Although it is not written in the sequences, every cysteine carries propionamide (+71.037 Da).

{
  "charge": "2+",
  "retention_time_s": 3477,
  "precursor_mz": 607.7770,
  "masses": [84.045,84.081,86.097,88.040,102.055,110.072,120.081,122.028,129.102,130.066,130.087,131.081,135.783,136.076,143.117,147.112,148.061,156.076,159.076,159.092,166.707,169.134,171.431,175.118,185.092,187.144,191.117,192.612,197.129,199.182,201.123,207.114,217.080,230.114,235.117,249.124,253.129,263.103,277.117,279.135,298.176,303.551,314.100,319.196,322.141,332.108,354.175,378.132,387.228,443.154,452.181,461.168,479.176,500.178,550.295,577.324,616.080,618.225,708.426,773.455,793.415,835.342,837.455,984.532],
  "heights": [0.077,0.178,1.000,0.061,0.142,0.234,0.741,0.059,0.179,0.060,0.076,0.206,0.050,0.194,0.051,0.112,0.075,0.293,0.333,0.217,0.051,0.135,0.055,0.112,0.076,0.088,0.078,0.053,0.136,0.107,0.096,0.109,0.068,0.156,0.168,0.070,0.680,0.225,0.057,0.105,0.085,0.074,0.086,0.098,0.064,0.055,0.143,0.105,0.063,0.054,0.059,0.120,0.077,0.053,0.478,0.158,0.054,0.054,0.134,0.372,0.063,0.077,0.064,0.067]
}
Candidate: FDDTWPVTPH
Conf.: 99%
Modifications: none
Chemical formula: C57H75N13O17
Calculated mass: 1213.5404 Da
Error: -0.8 ppm
Matched intensity: 39%
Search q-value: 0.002
From protein: HCLS1-associated protein X-1 (HAX1, Q2KIE2)
Protein positions: 169-178
Termini: one end was not made by the enzyme
Order not fixed by the main ion series: F1-D2, P6-V7
Peak labels: 88.040 (D immonium); 110.072 (H immonium); 120.081 (F immonium); 156.076 (y(1)); 159.092 (W immonium); 235.117 (y(2)-H2O); 253.129 (y(2)); 263.103 (b(2)); 298.176 (int(PVT)); 314.100 (int(DDT-H2O)); 332.108 (int(DDT)); 354.175 (y(3)); 378.132 (b(3)); 461.168 (b(4)-H2O); 479.176 (b(4)); 550.295 (y(5))

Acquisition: organism=Bos taurus. Sample details: strain: German Holstein; material: kidney cortex and medulla; medium: total mixed ration, 15% crude protein. Proteins were cut into peptides with trypsin. Instrument = Q Exactive HF.